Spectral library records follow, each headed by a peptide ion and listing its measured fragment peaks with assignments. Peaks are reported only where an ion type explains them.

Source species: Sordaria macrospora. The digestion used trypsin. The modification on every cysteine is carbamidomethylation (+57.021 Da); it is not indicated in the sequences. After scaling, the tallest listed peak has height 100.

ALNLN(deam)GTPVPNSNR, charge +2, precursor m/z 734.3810
157.133 16 a2
169.134 3 int PV-CO
175.118 4 y1
185.128 22 b2
197.129 2 int PV
200.139 19 int LN-CO
228.134 10 int LN
274.102 1 int N(deam)GT
289.161 2 y2
299.135 1 int PNS
299.171 53 b3
376.195 2 y3
384.258 5 a4
387.186 1 int LN(deam)GT
412.254 5 b4
567.275 1 b6-NH3
570.264 8 y5-NH3
587.289 80 y5
667.343 2 b7-H2O
685.347 6 b7
765.401 1 y7-H2O
766.377 2 y7-NH3
783.407 100 y7
863.461 1 b9-H2O
884.456 15 y8
923.458 2 y9-H2O
941.478 25 y9
1038.494 11 y10-H2O
1039.476 6 y10-NH3
1056.503 82 y10
1169.585 14 y11
1283.630 4 y12
Confidence in the match: 99%

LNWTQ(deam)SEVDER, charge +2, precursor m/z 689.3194
159.092 50 immonium W
175.120 13 y1
200.140 3 a2
211.108 16 b2-NH3
228.135 41 b2
273.134 6 int NW-CO
288.137 3 int WT
301.131 8 int NW
304.163 61 y2
414.215 10 b3
419.189 6 y3
518.256 12 y4
647.298 9 y5
734.336 46 y6
845.362 7 y7-H2O
863.374 70 y7
964.423 100 y8
1150.503 64 y9
1264.549 6 y10
Confidence in the match: 99%

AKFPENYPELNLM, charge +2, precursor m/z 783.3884
120.081 61 immonium F
136.076 38 immonium Y
150.058 29 y1
183.113 6 b2-NH3
200.139 100 b2
215.139 22 int EL-CO
227.103 43 int PE
228.134 52 int LN
243.134 42 int EL
263.143 39 y2
329.196 12 b3-H2O
340.187 21 int PEL
341.145 12 int PEN
347.208 28 b3
357.175 5 int ELN
454.229 42 int PELN
504.210 16 int PENY
567.313 25 int PELNL
595.302 11 b10²⁺
670.319 8 b6-NH3
687.345 8 b6
699.341 21 y6-NH3
716.360 24 y6
833.386 27 b7-NH3
850.410 62 b7
1076.505 64 b9
1104.504 14 y9-H2O
1303.632 71 b11
Confidence in the match: 99%

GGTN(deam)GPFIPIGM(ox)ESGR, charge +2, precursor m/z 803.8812
120.081 1 immonium F
175.119 2 y1
198.088 1 b3-H2O
216.098 1 b3
217.133 3 int PF-CO
245.128 10 int PF
256.094 1 int GTN(deam)-H2O
274.103 1 int GTN(deam)
302.150 2 y3-NH3
319.173 2 y3
358.212 4 int PFI
370.134 3 b5-H2O
415.235 1 int GPFI
417.177 4 int N(deam)GPF
431.709 2 y8²⁺
448.213 2 y4
488.251 1 y9²⁺
588.271 3 y6-CH4SO
610.310 2 y11²⁺
614.257 7 b7-H2O
632.267 2 b7
652.275 7 y6
717.361 3 a8
727.341 15 b8-H2O
745.352 3 b8
765.360 2 y7
798.410 65 y8-CH4SO
844.397 3 y8-H2O
845.381 1 y8-NH3
862.406 100 y8
911.495 6 y9-CH4SO
975.494 9 y9
1058.558 1 y10-CH4SO
1122.567 2 y10
1155.615 7 y11-CH4SO
1219.604 8 y11
1327.660 1 y13-CH4SO
Confidence in the match: 98%

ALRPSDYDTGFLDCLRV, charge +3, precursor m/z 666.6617
157.134 5 a2
159.077 4 int TG
177.101 6 int GF-CO
205.096 3 int GF
274.188 7 y2
300.120 3 int PSD
318.183 4 int GFL
341.229 14 b3
387.273 4 y3
388.210 6 y6²⁺
389.148 4 int LDC
529.745 3 b10-H2O²⁺
545.251 4 int DCLR
547.301 40 y4
640.344 35 b6
662.330 100 y5
775.415 71 y6
803.398 13 b7
918.426 59 b8
922.473 26 y7
979.491 26 y8
1058.482 7 b10-H2O
1076.502 58 b10
1223.556 21 b11
Confidence in the match: 99%

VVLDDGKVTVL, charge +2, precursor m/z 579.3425
84.081 6 immonium K-NH3
86.097 33 immonium L/I
132.102 13 y1
171.149 100 a2
173.129 4 int VT-CO
183.112 1 int VT-H2O
186.124 4 int GK
199.144 60 b2
201.123 7 int VT
213.159 1 y2-H2O
229.118 4 int LD
231.170 6 y2
301.151 4 int DGK
312.226 1 b3
344.146 2 int LDD
400.218 4 int DGKV
401.169 2 int LDDG
416.176 4 int DDGK
443.216 1 int VLDD
616.399 4 y6
727.398 4 b7
731.427 7 y7
826.466 5 b8
828.451 24 y8-H2O
846.454 13 y8
909.501 5 b9-H2O
927.516 4 b9
959.548 19 y9
Confidence in the match: 99%